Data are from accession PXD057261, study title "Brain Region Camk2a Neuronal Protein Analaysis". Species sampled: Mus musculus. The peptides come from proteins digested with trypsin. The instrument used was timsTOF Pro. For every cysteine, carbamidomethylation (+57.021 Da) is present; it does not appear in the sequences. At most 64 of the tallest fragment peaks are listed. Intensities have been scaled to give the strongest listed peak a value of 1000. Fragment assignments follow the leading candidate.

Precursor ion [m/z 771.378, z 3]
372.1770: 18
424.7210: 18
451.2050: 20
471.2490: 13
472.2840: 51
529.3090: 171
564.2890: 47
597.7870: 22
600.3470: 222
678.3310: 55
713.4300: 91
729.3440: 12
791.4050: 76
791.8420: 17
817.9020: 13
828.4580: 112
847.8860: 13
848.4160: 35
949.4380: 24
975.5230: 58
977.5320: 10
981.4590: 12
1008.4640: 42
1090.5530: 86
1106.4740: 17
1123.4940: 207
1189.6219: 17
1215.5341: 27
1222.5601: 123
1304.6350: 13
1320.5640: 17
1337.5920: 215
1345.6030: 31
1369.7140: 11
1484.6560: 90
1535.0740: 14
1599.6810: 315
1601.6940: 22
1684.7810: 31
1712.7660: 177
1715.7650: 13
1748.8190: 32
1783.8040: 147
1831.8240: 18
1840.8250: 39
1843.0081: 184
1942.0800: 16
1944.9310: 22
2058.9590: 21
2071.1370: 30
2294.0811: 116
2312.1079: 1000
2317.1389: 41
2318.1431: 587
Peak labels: 472.2840 -> y4; 529.3090 -> y5; 600.3470 -> y6; 713.4300 -> y7; 828.4580 -> y8; 975.5230 -> y9; 1090.5530 -> y10; 1189.6219 -> y11; 1304.6350 -> y12; 817.9020 -> y15(2+); 1748.8190 -> y16; 451.2050 -> b3; 564.2890 -> b4; 678.3310 -> b5; 791.4050 -> b6; 424.7210 -> b7(2+); 1008.4640 -> b8; 1123.4940 -> b9; 1222.5601 -> b10; 1337.5920 -> b11; 1484.6560 -> b12; 1599.6810 -> b13; 1712.7660 -> b14; 1783.8040 -> b15; 1840.8250 -> b16; 1106.4740 -> b9-NH3; 1320.5640 -> b11-NH3; 791.8420 -> b13-NH3(2+); 847.8860 -> b14-H2O(2+); 1684.7810 -> a14; 2312.1079 -> precursor
ID: [Formyl]-REHINLGCDVDFDIAGPSIR
Confidence: 85%
Modifications: formylation on the N-terminus; Calculated monoisotopic mass: 2311.1015 Da; Share of listed intensity explained: 73%; Protein match: Non-selective voltage-gated ion channel VDAC1 (Vdac1, Q60932); Organism: Mus musculus; Neutral mass: 2311.112 Da